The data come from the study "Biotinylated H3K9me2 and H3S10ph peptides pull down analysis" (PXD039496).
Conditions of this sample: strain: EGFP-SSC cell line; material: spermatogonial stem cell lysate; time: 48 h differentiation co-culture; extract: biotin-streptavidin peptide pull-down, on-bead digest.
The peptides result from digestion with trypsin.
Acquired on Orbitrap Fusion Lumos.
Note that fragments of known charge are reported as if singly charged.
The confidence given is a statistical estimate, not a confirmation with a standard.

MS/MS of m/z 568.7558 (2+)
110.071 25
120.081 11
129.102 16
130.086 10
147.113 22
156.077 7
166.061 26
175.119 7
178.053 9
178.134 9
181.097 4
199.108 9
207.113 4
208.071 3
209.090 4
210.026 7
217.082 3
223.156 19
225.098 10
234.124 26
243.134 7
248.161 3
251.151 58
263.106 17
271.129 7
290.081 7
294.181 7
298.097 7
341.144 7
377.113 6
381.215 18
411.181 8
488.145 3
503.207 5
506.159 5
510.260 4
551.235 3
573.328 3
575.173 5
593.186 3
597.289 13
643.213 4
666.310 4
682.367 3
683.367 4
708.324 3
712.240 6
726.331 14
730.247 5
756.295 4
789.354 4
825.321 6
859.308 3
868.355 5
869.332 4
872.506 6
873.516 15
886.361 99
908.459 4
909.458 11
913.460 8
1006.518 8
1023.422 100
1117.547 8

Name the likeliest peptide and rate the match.
LHC[Carbamidomethyl]ESESFK
Confidence: 99%

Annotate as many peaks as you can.
110.071 (H immonium), 120.081 (F immonium), 129.102 (y1-H2O+), 130.086 (y1-NH3+), 147.113 (y1+), 217.082 (int ES), 223.156 (a2+), 251.151 (b2+), 290.081 (int C[Carbamidomethyl]E), 294.181 (y2+), 298.097 (int HC[Carbamidomethyl]), 377.113 (int C[Carbamidomethyl]ES), 381.215 (y3+), 411.181 (b3+), 503.207 (y8-H2O++), 506.159 (int C[Carbamidomethyl]ESE), 510.260 (y4+), 597.289 (y5+), 708.324 (y6-H2O+), 726.331 (y6+), 756.295 (b6+), 825.321 (b7-H2O+), 868.355 (y7-H2O+), 869.332 (y7-NH3+), 886.361 (y7+), 1023.422 (y8+)